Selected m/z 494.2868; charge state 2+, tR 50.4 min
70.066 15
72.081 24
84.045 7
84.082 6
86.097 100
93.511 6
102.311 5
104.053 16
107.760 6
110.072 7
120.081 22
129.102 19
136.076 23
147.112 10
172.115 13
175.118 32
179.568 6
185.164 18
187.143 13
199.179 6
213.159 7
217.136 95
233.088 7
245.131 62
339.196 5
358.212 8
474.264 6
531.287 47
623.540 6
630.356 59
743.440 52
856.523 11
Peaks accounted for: 175.118: y(1); 474.264: y(4); 531.287: y(5); 630.356: y(6); 743.440: y(7); 856.523: y(8); 245.131: b(2); 358.212: b(3); 217.136: a(2); 185.164: int. IV-CO; 213.159: int. IV; 72.081: immonium V; 84.045: immonium E-H2O; 86.097: immonium L/I; 104.053: immonium M
Proposed peptide: MLIVGGLER - confident, 99%
Mods: none; Elemental formula: C43H78N12O12S; Monoisotopic mass: 986.5583 Da; Precursor error: +0.8 ppm; Matched intensity: 76%; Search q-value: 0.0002; Order taken from the database: G6-E8

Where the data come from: The biological source of the sample is Aspergillus brasiliensis CBS 101740. Proteins briefly migrated in SDS-PAGE, excised as a single band, cysteines alkylated, trypsin digested; label-free LC-MS/MS on a Q Exactive HF. The sample: strain: CBS 101740; material: conidia; treatment: untreated control; dose: 0 J/cm2. Digestion: trypsin. Instrument used: Q Exactive HF.